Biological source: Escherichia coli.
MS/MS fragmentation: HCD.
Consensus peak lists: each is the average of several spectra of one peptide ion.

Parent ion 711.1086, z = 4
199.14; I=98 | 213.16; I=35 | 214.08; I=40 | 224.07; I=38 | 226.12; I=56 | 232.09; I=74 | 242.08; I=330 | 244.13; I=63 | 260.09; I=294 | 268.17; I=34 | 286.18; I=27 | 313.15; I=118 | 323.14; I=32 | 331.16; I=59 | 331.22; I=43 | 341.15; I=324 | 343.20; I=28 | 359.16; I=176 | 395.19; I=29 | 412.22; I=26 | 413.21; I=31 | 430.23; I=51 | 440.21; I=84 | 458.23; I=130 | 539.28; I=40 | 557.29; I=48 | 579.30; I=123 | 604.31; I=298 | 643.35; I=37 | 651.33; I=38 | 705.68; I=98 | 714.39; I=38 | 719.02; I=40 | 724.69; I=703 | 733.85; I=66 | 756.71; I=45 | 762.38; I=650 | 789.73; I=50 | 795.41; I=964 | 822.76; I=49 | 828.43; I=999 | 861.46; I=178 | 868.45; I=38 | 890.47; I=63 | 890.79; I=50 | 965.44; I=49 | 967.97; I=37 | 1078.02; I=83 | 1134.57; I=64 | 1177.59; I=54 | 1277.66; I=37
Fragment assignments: y2 +RR at 331.22 | y10^2+ at 604.31 | y13^2+ +GSD at 733.85 | y15^2+ +RI at 868.45 | y15^3+ at 579.30 | y17^3+ +TD at 651.33 | y18^3+ +Y at 705.68 | y19^3+ +G at 724.69 | y20^3+ +L at 762.38 | y21^3+ +V at 795.41 | y22^3+ +V at 828.43 | y23^3+ +V at 861.46 | b3 +DGS at 260.09 | b4 +V at 359.16 | b5 +V at 458.23 | b6 +V at 557.29 | y5-17 at 643.35 | y6-17 at 714.39 | y17-17^2+ at 967.97 | y19-17^2+ at 1078.02 | y20-17^2+ at 1134.57 | b3-18 at 242.08 | b4-18 at 341.15 | b5-18 at 440.21 | b6-18 at 539.28 | a3 at 232.09 | a4 at 331.16 | a5 at 430.23 | int. VV at 199.14 | int. VL at 213.16 | int. GSV-18 at 226.12 | int. GSV at 244.13 | int. SVV-18 at 268.17 | int. SVV at 286.18 | int. GSVV at 343.20
ID: DGSVVVLGYTDRIGSDAYNQALSERR
Certainty: 90%
Alternatives: none in contention
Modified residues: none
Share of listed intensity explained: 90%